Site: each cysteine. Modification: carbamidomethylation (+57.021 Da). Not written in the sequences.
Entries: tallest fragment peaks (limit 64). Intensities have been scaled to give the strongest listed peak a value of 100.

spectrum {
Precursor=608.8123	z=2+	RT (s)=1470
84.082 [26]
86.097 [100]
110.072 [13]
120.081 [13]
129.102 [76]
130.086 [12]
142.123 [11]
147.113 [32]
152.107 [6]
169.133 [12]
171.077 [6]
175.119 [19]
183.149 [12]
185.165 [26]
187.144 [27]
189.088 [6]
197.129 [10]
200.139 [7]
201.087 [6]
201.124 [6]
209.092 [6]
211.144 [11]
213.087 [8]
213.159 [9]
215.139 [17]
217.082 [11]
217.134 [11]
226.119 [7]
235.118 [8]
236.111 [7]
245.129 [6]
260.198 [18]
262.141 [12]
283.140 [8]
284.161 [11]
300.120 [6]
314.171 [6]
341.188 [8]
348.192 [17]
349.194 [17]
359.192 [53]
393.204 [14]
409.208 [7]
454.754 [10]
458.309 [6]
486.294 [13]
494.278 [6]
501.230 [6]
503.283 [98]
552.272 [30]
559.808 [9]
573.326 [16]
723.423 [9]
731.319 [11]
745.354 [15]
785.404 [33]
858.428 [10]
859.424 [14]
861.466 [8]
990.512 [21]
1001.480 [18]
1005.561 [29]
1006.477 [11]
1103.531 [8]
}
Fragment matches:
| m/z | ion |
|---|---|
| 147.113 | y1 +K |
| 262.141 | y2 +D |
| 359.192 | y3 +P |
| 731.319 | y7 |
| 859.424 | y8 +K |
| 1006.477 | y9 +F |
| 1103.531 | y10 +P |
| 552.272 | y10²⁺ |
| 211.144 | b2 +IP |
| 858.428 | b8 |
| 129.102 | y1-H2O |
| 130.086 | y1-NH3 |
| 341.188 | y3-H2O |
| 183.149 | a2 |
| 84.082 | immonium K-NH3 |
| 86.097 | immonium L/I |
| 120.081 | immonium F |
Putative peptide: IPFKDAADPDK (very high)
Chemical formula: C55H85N13O18

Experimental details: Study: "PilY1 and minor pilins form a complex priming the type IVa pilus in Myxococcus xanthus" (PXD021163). Sample: Myxococcus xanthus DK 1622. The sample was digested using trypsin. The instrument was Q Exactive.